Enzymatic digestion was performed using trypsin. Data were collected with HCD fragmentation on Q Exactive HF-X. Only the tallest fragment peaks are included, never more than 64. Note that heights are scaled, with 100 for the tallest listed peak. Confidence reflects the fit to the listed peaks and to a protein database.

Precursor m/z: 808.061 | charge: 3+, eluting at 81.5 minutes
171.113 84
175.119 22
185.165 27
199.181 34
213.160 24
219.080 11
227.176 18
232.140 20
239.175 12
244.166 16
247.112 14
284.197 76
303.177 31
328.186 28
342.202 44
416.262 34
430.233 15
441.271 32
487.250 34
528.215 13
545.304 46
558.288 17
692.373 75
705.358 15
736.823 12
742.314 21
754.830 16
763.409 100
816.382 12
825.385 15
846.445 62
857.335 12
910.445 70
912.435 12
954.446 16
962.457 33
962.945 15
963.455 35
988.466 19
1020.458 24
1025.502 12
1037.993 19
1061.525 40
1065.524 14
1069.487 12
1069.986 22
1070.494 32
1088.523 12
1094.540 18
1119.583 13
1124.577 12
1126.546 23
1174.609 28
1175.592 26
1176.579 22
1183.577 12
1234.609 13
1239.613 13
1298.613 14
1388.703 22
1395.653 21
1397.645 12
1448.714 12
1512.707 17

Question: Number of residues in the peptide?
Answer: 23 residues.

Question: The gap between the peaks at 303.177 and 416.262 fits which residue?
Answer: Between the peaks lies a gap of 113.085, matching leucine or isoleucine (L/I), for which the residue mass is 113.084.

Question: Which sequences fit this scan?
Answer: AVLVDGAFHDVDSSVM[Oxidation]AFEIAGR
How sure: 99%

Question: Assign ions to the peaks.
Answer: y1 = 175.119; y2 = 232.140; y3 = 303.177; y4 = 416.262; y5 = 545.304; y6 = 692.373; y7 = 763.409; y8 = 910.445; y11 = 1183.577; y12 = 1298.613; y15++ = 825.385; y18++ = 962.945; y19++ = 1020.458; y20++ = 1069.986; y21++ = 1126.546; b2 = 171.113; b3 = 284.197; b10 = 1025.502; b11 = 1124.577; y8-CH4SO = 846.445; y11-CH4SO = 1119.583; y12-CH4SO = 1234.609; y15-H2O++ = 816.382; y19-CH4SO++ = 988.466; y20-CH4SO++ = 1037.993; y21-CH4SO++ = 1094.540; b14-H2O = 1395.653; internal-VL-CO = 185.165; internal-VL = 213.160; internal-M[Oxidation]A = 219.080; internal-VM[Oxidation] = 247.112; internal-LVD = 328.186; y20++ 13C = 1070.494
Further peaks fit a co-eluting peptide: IIDVLVEQFAGPADK, charge 2, m/z 807.94; its peaks: b2 = 227.176; b3 = 342.202; y4 = 430.233; b4 = 441.271; y5 = 487.250; y6 = 558.288; y7 = 705.358; y9 = 962.457; y10 = 1061.525; y11 = 1174.609; y13 = 1388.703